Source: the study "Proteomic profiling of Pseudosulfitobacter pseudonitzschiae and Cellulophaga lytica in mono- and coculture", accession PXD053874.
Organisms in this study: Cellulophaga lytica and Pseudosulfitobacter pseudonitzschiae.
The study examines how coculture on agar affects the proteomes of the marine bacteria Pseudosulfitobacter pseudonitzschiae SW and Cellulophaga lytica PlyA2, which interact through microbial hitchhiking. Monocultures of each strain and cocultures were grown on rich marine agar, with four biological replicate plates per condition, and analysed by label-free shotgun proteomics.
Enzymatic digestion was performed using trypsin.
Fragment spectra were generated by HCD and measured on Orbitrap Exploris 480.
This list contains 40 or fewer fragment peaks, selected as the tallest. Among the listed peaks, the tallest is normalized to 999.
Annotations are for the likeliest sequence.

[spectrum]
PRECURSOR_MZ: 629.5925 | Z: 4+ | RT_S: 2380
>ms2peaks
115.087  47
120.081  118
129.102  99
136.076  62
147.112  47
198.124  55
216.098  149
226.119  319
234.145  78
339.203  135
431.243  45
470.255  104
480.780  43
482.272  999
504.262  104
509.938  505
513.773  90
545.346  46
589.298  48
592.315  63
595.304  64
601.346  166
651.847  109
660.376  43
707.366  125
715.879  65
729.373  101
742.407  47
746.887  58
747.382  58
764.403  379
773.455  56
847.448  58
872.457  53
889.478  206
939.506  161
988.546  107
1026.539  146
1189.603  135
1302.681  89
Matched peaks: 147.112 -> y1 +K, 234.145 -> y2 +S, 592.315 -> y5 +NML, 729.373 -> y6 +H, 939.506 -> y8 +PL, 470.255 -> y8²⁺, 1026.539 -> y9 +S, 513.773 -> y9²⁺, 1189.603 -> y10 +Y, 595.304 -> y10²⁺, 1302.681 -> y11 +I, 651.847 -> y11²⁺, 715.879 -> y12²⁺ +Q, 764.403 -> y13²⁺ +P, 509.938 -> y13³⁺, 216.098 -> b2 +TN, 742.407 -> b7, 889.478 -> b8 +F, 988.546 -> b9 +V, 129.102 -> y1-H2O, 707.366 -> y12-NH3²⁺, 872.457 -> b8-NH3, 198.124 -> PQ-CO internal, 226.119 -> PQ internal, 339.203 -> PQI internal, 589.298 -> PQIYS internal, 120.081 -> Imm-F, 136.076 -> Imm-Y
First choice: TNLDKLGFVPQIYSPLHNMLSK (confident)
Mass error: +4.1 ppm
Bonds covered: 13 of 21
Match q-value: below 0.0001
Residues whose order the peaks leave open: T1-N2, L3-G7, P15-L16, N18-L20